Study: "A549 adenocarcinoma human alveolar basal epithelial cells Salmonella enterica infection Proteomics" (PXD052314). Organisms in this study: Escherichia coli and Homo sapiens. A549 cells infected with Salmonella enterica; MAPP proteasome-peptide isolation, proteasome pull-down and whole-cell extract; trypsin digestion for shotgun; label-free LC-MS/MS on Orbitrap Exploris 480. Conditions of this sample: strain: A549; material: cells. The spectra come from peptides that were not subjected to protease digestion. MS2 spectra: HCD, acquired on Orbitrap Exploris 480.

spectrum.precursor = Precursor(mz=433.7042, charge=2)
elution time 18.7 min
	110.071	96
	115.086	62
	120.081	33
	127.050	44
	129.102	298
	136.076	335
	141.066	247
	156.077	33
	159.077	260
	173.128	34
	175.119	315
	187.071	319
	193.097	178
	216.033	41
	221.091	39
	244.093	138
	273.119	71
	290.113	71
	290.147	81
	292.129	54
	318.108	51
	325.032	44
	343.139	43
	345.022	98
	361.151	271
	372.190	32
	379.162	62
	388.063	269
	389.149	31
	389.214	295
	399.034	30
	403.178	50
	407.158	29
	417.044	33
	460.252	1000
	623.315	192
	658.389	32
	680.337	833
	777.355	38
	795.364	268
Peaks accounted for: 460.252 is y4+ | 680.337 is y6+ | 136.076 is imm(Y) | 187.071 is b2+ | 175.119 is y1+ | 389.214 is y3+ | 795.364 is y7+ | 159.077 is a2+ | 623.315 is y5+ | 193.097 is int. GY-CO | 244.093 is b3+ | 290.147 is y2+ | 273.119 is y2-NH3+ | 379.162 is a4+ | 292.129 is int. GYA | 221.091 is int. GY | 777.355 is y7-H2O+ | 372.190 is y3-NH3+ | 389.149 is b4-H2O+ | 407.158 is b4+
Sequence: ADGYAVDR (almost certain, 99%)
Mods: none
Formula: C36H55N11O14
Monoisotopic mass: 865.3930 Da
Mass error: +1.0 ppm
Protein: Heterogeneous nuclear ribonucleoprotein L (HNRNPL, P14866)
Observed mass: 865.394 Da